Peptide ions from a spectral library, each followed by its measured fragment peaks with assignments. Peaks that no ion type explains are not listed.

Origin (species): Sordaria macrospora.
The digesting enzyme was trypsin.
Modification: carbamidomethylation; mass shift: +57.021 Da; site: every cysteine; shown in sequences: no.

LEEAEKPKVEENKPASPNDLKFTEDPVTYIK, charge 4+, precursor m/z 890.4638
productMz:2035.040 relInt:100 ann:y_18
productMz:1212.610 relInt:48 ann:y_10
productMz:720.430 relInt:45 ann:y_6
productMz:1524.787 relInt:42 ann:b_13
productMz:2106.044 relInt:30 ann:b_19
productMz:1065.547 relInt:27 ann:y_9
productMz:2839.413 relInt:25 ann:b_25
productMz:1340.698 relInt:13 ann:y_11
productMz:3187.624 relInt:13 ann:y_28
productMz:1396.676 relInt:11 ann:b_12
productMz:1282.655 relInt:10 ann:b_11
productMz:572.255 relInt:9 ann:b_5
productMz:3118.507 relInt:9 ann:b_28-H2O
productMz:372.177 relInt:8 ann:b_3
productMz:964.497 relInt:7 ann:y_8
productMz:524.309 relInt:7 ann:y_4
productMz:443.213 relInt:7 ann:b_4
productMz:835.447 relInt:7 ann:y_7
productMz:2347.185 relInt:7 ann:b_21
productMz:727.406 relInt:7 ann:y_12 2+
productMz:1053.538 relInt:6 ann:b_19 2+
productMz:1153.600 relInt:6 ann:b_10
productMz:1507.758 relInt:6 ann:b_13-NH3
productMz:2088.008 relInt:5 ann:b_19-H2O
productMz:260.197 relInt:5 ann:y_2
productMz:423.258 relInt:5 ann:y_3
productMz:582.251 relInt:4 ann:int(PASPND)
productMz:700.346 relInt:4 ann:b_6
Reliability: 99%

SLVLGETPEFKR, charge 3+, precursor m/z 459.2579
productMz:173.129 relInt:100 ann:a_2
productMz:676.378 relInt:76 ann:y_5
productMz:963.490 relInt:56 ann:y_8
productMz:201.123 relInt:48 ann:b_2
productMz:185.165 relInt:31 ann:int(LV-CO)
productMz:777.425 relInt:25 ann:y_6
productMz:338.693 relInt:17 ann:y_5 2+
productMz:482.247 relInt:15 ann:y_8 2+
productMz:538.790 relInt:13 ann:y_9 2+
productMz:187.072 relInt:13 ann:int(GE)
productMz:175.119 relInt:12 ann:y_1
productMz:300.191 relInt:12 ann:b_3
productMz:389.216 relInt:11 ann:y_6 2+
productMz:213.160 relInt:11 ann:int(LV)
productMz:450.282 relInt:9 ann:y_3
productMz:171.113 relInt:8 ann:int(LG)
productMz:288.119 relInt:7 ann:int(GET)
productMz:906.469 relInt:6 ann:y_7
productMz:300.155 relInt:6 ann:int(LGE)
productMz:473.243 relInt:6 ann:y_8-H2O 2+
productMz:380.210 relInt:5 ann:y_6-H2O 2+
productMz:579.323 relInt:5 ann:y_4
productMz:1076.564 relInt:4 ann:y_9
productMz:444.729 relInt:4 ann:y_7-H2O 2+
productMz:529.785 relInt:4 ann:y_9-H2O 2+
productMz:159.076 relInt:4 ann:int(GE-CO)
productMz:102.055 relInt:4 ann:immonium E
productMz:270.107 relInt:3 ann:int(GET-H2O)
productMz:231.097 relInt:3 ann:int(ET)
productMz:143.118 relInt:2 ann:int(LG-CO)
productMz:401.203 relInt:2 ann:int(LGET)
productMz:199.107 relInt:2 ann:int(TP)
productMz:227.103 relInt:1 ann:int(PE)
productMz:588.323 relInt:1 ann:y_10 2+
productMz:303.213 relInt:1 ann:y_2
productMz:213.087 relInt:1 ann:int(ET-H2O)
productMz:282.145 relInt:1 ann:int(LGE-H2O)
Reliability: 99%